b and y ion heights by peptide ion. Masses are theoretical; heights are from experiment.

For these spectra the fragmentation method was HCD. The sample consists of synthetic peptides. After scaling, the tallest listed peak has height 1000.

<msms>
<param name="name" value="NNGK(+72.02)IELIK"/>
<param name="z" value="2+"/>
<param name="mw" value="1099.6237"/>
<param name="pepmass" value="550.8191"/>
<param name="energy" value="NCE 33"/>
<x>147.113 260.197 615.408 229.093 502.324 373.281 286.115 300.161 872.545</x>
<h>1000 362 238 232 204 183 74 70 69</h>
<ann>"y1" "y2" "y5" "b2" "y4" "y3" "b3" "b5^2" "y7"</ann>
</msms>

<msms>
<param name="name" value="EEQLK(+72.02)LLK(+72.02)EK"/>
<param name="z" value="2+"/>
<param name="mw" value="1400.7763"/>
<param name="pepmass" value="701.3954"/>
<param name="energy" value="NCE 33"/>
<x>702.440 902.556 476.271 589.356 1015.640 387.151 276.155 1143.698 147.113 259.092 500.235 451.781 700.351 813.435 508.324 572.353</x>
<h>1000 860 763 677 481 234 205 144 122 118 57 52 42 32 19 15</h>
<ann>"y5" "y6" "y3" "y4" "y7" "b3" "y2" "y8" "y1" "b2" "b4" "y6^2" "b5" "b6" "y7^2" "y8^2"</ann>
</msms>

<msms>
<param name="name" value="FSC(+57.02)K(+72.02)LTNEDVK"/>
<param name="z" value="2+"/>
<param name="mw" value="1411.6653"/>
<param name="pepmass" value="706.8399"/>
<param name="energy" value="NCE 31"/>
<x>818.425 705.341 147.113 246.181 1018.542 604.294 361.208 235.108 490.251 589.790 509.774 526.740 708.339 809.386 1178.572</x>
<h>1000 914 555 528 471 234 219 188 129 59 46 41 9 6 4</h>
<ann>"y7" "y6" "y1" "y2" "y8" "y5" "y3" "b2" "y4" "y9^2" "y8^2" "b8^2" "b5" "b6" "y9"</ann>
</msms>

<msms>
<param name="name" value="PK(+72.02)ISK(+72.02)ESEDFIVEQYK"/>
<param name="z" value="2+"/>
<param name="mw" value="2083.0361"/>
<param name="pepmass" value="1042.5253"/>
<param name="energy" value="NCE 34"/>
<x>298.176 411.260 1043.526 310.176 498.292 147.113 666.346 567.277 1586.758 1158.552</x>
<h>1000 752 286 236 209 149 135 125 102 97</h>
<ann>"b2" "b3" "b8" "y2" "b4" "y1" "y5" "y4" "y12" "b9"</ann>
</msms>